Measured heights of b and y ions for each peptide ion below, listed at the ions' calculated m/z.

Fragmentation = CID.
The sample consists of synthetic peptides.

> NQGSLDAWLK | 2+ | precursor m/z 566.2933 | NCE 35
243.109	22	b2+
260.197	5	y2+
300.130	3	b3+
373.216	2	y6++
387.162	3	b4+
416.732	1	y7++
445.243	1	y8++
446.276	6	y3+
500.246	7	b5+
509.272	11	y9++
517.313	7	y4+
615.273	4	b6+
632.340	13	y5+
686.310	1	b7+
745.424	13	y6+
832.456	12	y7+
872.390	4	b8+
889.478	100	y8+
985.474	5	b9+
1017.536	1	y9+

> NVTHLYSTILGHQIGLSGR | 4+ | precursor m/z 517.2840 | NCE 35
160.090	1	y3++
175.119	1	y1+
214.119	5	b2+
216.632	1	y4++
226.616	1	b4++
232.140	1	y2+
245.143	1	y5++
283.158	14	b5++
315.166	1	b3+
319.172	4	y3+
346.533	7	y10+++
364.690	3	b6++
365.714	1	y7++
384.228	9	y11+++
408.206	4	b7++
417.910	6	y12+++
432.257	5	y4+
434.243	18	y8++
446.238	1	b12+++
446.921	3	y13+++
452.225	1	b4+
458.730	3	b8++
462.754	61	y9++
489.278	20	y5+
501.276	9	y14+++
526.619	2	b14+++
538.970	1	y15+++
545.626	5	b15+++
565.309	1	b5+
571.814	19	b10++
575.838	21	y11++
583.321	2	b16+++
584.657	2	y16+++
602.362	11	y6+
612.332	15	b17+++
618.339	100	y17+++
626.362	5	y12++
631.339	1	b18+++
651.362	5	y18+++
668.854	1	b12++
669.878	11	y13++
728.373	3	b6+
730.421	8	y7+
732.883	3	b13++
751.410	1	y14++
789.425	2	b14++
807.952	1	y15++
815.405	5	b7+
817.936	6	b15++
867.480	1	y8+
874.478	1	b16++
876.481	1	y16++
916.452	7	b8+
924.501	1	y9+
946.505	1	b18++
976.539	1	y18++
1029.536	4	b9+

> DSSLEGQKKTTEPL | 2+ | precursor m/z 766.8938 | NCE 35
229.155	25	y2+
290.098	1	b3+
358.197	3	y3+
403.182	2	b4+
423.204	5	b8++
459.245	2	y4+
487.251	3	b9++
501.285	4	y9++
532.225	7	b5+
560.293	3	y5+
565.806	9	y10++
588.299	11	b11++
589.246	5	b6+
622.348	8	y11++
652.820	47	b12++
665.864	11	y12++
688.388	20	y6+
701.346	28	b13++
709.380	100	y13++
717.305	7	b7+
816.483	12	y7+
845.400	4	b8+
944.541	4	y8+
973.495	12	b9+
1001.563	30	y9+
1074.543	5	b10+
1130.605	10	y10+
1175.590	10	b11+
1243.689	2	y11+
1304.633	83	b12+
1330.721	1	y12+

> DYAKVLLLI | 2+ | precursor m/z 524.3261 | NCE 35
245.186	49	y2+
279.098	32	b2+
349.762	19	y6++
350.135	19	b3+
358.270	26	y3+
402.237	6	b7++
458.779	100	b8++
471.354	6	y4+
478.230	43	b4+
570.422	7	y5+
577.298	6	b5+
690.382	35	b6+
698.517	13	y6+
769.555	72	y7+
803.466	91	b7+
916.550	52	b8+

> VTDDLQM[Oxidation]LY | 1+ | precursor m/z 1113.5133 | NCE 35
316.150	1	b3+
431.177	1	b4+
442.201	3	y3+
544.261	3	b5+
570.259	8	y4+
672.320	14	b6+
683.343	3	y5+
798.370	3	y6+
819.355	29	b7+
913.397	2	y7+
932.439	100	b8+
1014.445	1	y8+